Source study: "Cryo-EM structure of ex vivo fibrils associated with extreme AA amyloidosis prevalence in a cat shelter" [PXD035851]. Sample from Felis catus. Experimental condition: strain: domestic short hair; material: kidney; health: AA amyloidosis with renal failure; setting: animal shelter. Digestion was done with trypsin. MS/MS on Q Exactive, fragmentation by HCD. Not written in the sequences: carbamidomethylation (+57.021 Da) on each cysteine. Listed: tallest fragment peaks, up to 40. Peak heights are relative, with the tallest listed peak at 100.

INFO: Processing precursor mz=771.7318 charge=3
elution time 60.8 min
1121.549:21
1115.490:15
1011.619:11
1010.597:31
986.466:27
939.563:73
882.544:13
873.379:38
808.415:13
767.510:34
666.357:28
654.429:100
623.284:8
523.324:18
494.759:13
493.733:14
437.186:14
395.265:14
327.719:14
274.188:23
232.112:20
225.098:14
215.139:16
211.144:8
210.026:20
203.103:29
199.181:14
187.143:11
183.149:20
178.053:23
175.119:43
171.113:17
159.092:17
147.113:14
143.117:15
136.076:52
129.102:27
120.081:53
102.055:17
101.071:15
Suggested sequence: SHELSDFGLESTAGDIPVVAIR
Chance of being right: 90%
Mods: none
Precursor error: +3.8 ppm
Matched intensity: 58%
Cleavages seen: 10 of 21
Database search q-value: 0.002
Protein: Protein disulfide-isomerase (PDIA3, A0ABI8ACP4)
Organism: Felis catus
Precursor neutral mass: 2312.174 Da
Peptide ends: one end was not made by the enzyme
Order not fixed by the main ion series: S1-H2, E3-G8, S11-T12, P17-I21
Ions assigned:
1121.549:21 "unknown"
1115.490:15 "b10"
1011.619:11 "unknown"
1010.597:31 "y10"
986.466:27 "b9"
939.563:73 "y9"
882.544:13 "y8"
873.379:38 "b8"
808.415:13 "unknown"
767.510:34 "y7"
666.357:28 "unknown"
654.429:100 "y6"
623.284:8 "unknown"
523.324:18 "unknown"
494.759:13 "unknown"
493.733:14 "b9^2+"
437.186:14 "b8^2+"
395.265:14 "unknown"
327.719:14 "y6^2+"
274.188:23 "unknown"
232.112:20 "unknown"
225.098:14 "b2"
215.139:16 "unknown"
211.144:8 "internal IP"
210.026:20 "unknown"
203.103:29 "unknown"
199.181:14 "unknown"
187.143:11 "unknown"
183.149:20 "internal IP-28"
178.053:23 "unknown"
175.119:43 "y1"
171.113:17 "internal GL"
159.092:17 "unknown"
147.113:14 "unknown"
143.117:15 "internal GL-28"
136.076:52 "unknown"
129.102:27 "unknown"
120.081:53 "F immonium"
102.055:17 "E immonium"
101.071:15 "unknown"